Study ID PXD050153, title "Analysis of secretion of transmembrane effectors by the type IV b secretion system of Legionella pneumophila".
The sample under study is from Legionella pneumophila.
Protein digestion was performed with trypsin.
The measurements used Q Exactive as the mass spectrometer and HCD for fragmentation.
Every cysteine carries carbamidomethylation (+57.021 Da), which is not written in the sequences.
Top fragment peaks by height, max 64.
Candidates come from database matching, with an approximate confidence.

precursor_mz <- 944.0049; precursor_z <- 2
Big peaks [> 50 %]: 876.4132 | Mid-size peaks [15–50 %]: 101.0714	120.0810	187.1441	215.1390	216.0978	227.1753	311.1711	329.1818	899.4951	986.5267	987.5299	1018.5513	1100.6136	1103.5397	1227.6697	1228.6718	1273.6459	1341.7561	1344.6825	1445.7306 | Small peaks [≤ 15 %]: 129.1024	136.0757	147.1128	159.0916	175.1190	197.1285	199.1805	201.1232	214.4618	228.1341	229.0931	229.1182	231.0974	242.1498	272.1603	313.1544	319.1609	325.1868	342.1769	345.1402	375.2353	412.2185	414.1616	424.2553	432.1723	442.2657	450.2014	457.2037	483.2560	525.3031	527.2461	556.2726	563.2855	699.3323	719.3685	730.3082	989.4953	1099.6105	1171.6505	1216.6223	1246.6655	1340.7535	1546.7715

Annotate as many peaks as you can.
y1 +K = 147.1128, y3 +GD = 319.1609, y4 +M = 450.2014, y5 +L = 563.2855, y8 +PTD = 876.4132, y9 +I = 989.4953, y10 +N = 1103.5397, y11 +L = 1216.6223, y12 +G = 1273.6459, y13 +A = 1344.6825, y14 +T = 1445.7306, b2 +IS = 201.1232, b3 +Q = 329.1818, b4 +L = 442.2657, y1-18 = 129.1024, b3-18 = 311.1711, b4-18 = 424.2553, b5-18 = 525.3031, int. AGL = 242.1498, int. NIP = 325.1868, immonium Q = 101.0714

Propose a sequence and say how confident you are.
{"ISQLTAGLNIPTDLMGDK": "highly likely"}
Likely also present: ILIDGQDISLVTQDSLR (2+, m/z 943.52): y1 = 175.1190, b2 = 227.1753, y3 = 375.2353, y6 = 719.3685, y9 = 1018.5513, y11 = 1246.6655, y14 = 1546.7715